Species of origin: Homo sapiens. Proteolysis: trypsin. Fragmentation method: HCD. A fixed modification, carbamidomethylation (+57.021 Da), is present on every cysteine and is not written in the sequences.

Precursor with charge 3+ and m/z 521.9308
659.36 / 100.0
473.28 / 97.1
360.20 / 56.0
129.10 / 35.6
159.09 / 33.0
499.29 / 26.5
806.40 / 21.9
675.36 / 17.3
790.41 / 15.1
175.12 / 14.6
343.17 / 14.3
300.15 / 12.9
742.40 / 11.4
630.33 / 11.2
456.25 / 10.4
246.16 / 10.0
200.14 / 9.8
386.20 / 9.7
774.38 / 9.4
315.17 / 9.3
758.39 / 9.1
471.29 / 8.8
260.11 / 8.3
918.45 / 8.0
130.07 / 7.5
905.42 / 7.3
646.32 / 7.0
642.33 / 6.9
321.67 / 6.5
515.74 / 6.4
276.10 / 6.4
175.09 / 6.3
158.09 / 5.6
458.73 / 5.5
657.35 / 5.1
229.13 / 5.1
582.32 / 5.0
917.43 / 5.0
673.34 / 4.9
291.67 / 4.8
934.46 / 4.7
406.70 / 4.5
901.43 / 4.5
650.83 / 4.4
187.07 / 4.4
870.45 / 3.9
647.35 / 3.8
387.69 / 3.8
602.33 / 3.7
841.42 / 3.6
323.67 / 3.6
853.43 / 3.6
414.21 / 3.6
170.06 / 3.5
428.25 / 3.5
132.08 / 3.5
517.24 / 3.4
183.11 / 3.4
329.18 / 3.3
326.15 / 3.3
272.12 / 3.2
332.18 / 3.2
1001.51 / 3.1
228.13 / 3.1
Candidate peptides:
* AKDAIM[+15.9949]QMWLNAR | 98%
PTMs: oxidation on M6; Molecular formula: C67H110N20O19S2; Calculated monoisotopic mass: 1562.7698 Da; Share of listed intensity explained: 71%; Backbone bonds with an ion: 11 of 12; Organism: Homo sapiens; Stretches of unproven order: A1-K2
Ions assigned:
- y1-NH3, 158.09
- immonium W, 159.09
- y1, 175.12
- b2-NH3, 183.11
- internal DA, 187.07
- b2, 200.14
- internal LN, 228.13
- y2-NH3, 229.13
- y2, 246.16
- internal QM, 260.11
- internal M[+15.9949]Q, 276.10
- internal DAI, 300.15
- b3, 315.17
- y5-NH3++, 321.67
- b6++, 323.67
- y3-NH3, 343.17
- y3, 360.20
- b4, 386.20
- b7++, 387.69
- internal WLN, 414.21
- internal KDAI, 428.25
- a5, 471.29
- y4, 473.28
- b5, 499.29
- b6-CH4SO, 582.32
- y5-NH3, 642.33
- b6, 646.32
- y5, 659.36
- b7, 774.38
- y6, 790.41
- b8-CH4SO, 841.42
- y7-NH3, 901.43
- b8, 905.42
- y7, 918.45
- y8-CH4SO, 1001.51